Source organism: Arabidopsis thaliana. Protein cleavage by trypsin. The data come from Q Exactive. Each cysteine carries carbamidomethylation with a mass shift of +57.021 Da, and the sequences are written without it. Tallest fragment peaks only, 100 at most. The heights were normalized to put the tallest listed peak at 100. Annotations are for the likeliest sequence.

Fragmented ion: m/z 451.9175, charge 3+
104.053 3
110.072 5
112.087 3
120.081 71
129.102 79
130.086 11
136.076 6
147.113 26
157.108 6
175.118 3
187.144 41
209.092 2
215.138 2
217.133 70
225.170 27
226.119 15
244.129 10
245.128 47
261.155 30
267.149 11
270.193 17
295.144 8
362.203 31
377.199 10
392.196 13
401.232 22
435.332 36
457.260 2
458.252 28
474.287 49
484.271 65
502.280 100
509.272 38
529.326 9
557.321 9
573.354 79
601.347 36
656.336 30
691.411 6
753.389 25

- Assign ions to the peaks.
  147.11 [y1 +K], 261.16 [y2 +N], 362.20 [y3 +T], 509.27 [y4 +F], 656.34 [y5 +F], 753.39 [y6 +P], 377.20 [y6^2], 270.19 [b2 +RI], 401.23 [b3 +M], 502.28 [b4 +T], 601.35 [b5 +V], 129.10 [y1-18], 130.09 [y1-17], 244.13 [y2-17], 484.27 [b4-18], 474.29 [a4], 573.35 [a5], 217.13 [internal PF-28], 245.13 [internal PF], 267.15 [internal FF-28], 295.14 [internal FF], 392.20 [internal PFF], 104.05 [immonium M], 112.09 [immonium R-17], 120.08 [immonium F]

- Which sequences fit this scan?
  RIMTVPFFTNK - confident, 99%

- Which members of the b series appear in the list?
  b2, b3, b4 and b5.

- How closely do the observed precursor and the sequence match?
  With a calculated m/z of 451.9164, the error comes to +2.4 ppm.

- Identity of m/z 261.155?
  The peak at m/z 261.155 is y2: the last 2 residues (NK), charge 1+.

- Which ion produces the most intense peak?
  m/z 502.280 represents b4, namely the first 4 residues (RIMT), charge 1+.